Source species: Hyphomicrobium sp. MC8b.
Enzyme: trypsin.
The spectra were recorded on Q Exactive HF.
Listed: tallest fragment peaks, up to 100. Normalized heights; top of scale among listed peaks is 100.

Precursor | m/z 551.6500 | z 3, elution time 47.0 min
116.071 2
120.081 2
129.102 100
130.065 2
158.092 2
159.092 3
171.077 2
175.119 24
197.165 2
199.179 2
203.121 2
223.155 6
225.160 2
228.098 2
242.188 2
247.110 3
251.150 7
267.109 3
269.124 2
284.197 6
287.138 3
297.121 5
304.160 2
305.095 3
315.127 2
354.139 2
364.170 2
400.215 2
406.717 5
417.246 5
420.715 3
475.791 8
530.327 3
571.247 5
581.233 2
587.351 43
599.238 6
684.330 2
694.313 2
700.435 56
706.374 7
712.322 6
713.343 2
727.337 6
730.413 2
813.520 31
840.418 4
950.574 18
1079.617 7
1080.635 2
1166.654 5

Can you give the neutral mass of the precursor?
Multiplying (m/z − 1.00728) by 3 gives a neutral mass of 1651.928 Da.

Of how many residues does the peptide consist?
Number of residues: 15.

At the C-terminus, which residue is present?
Arginine, R.

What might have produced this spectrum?
LKGSTSEHLIGLLER (confidence 98%)

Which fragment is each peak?
y1 = 175.119 | y2 = 304.160 | y3 = 417.246 | y4 = 530.327 | y5 = 587.351 | y6 = 700.435 | y7 = 813.520 | y8 = 950.574 | y8++ = 475.791 | y9 = 1079.617 | y10 = 1166.654 | y13++ = 706.374 | b2 = 242.188 | b8 = 840.418 | b8++ = 420.715 | y1-NH3 = 158.092 | y2-NH3 = 287.138 | y3-NH3 = 400.215 | b2-NH3 = 225.160 | internal HL-CO = 223.155 | internal HL = 251.150 | internal EH = 267.109 | internal LIG = 284.197 | internal SEH = 354.139

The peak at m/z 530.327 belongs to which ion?
m/z 530.327, ion y4, the last 4 residues (LLER), charge 1+.

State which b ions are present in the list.
b2 and b8.

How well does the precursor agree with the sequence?
The calculated m/z comes out at 551.6492, for an error of +1.5 ppm.

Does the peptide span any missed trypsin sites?
1; cleavage was missed after K2.